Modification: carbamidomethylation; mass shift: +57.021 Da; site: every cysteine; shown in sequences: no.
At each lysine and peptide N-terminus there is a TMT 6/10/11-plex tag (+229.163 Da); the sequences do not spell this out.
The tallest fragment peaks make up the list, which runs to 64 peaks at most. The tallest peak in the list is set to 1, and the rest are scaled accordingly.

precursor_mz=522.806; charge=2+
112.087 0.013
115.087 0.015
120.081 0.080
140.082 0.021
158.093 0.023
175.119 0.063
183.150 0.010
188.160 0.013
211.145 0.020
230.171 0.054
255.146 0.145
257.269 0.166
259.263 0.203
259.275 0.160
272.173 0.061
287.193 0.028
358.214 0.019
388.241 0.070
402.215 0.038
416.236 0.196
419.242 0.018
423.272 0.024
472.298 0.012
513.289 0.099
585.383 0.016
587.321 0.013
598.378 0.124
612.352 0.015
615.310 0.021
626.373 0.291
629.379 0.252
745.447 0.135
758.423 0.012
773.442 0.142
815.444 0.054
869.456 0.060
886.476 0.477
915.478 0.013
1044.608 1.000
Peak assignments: parent = 1044.608; b4 = 626.373; y5 = 629.379; b2 = 416.236; y2-NH3 = 255.146; b5 = 773.442; a5 = 745.447; a4 = 598.378; b3 = 513.289; imm F = 120.081; a2 = 388.241; y1 = 175.119; y2 = 272.173; tag ion = 230.171; y3-NH3 = 402.215; b1 = 287.193; y1-NH3 = 158.093; int PLF = 358.214; y3 = 419.242; y5-NH3 = 612.352; imm R-NH3 = 112.087; y6 = 758.423
Peptide: GEPLFPR, confident, 99%
Formula: C46[13C]4H78N11[15N]O12 | Theoretical neutral mass: 1043.5967 Da | Bond coverage: 6 of 6 | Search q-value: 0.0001 | Protein match: Methionine--tRNA ligase (metG, P37465) | Location: 516-522 | Taxon: Bacillus subtilis | Neutral mass: 1043.597 Da

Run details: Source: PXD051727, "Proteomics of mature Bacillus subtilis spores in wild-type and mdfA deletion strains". The sample material stems from Bacillus subtilis PY79. Conditions of this sample: strain: PY79; material: mature spores; extract: high pH reversed-phase peptide fraction; fraction: 4. Digestion: trypsin. Acquisition was done on Orbitrap Fusion.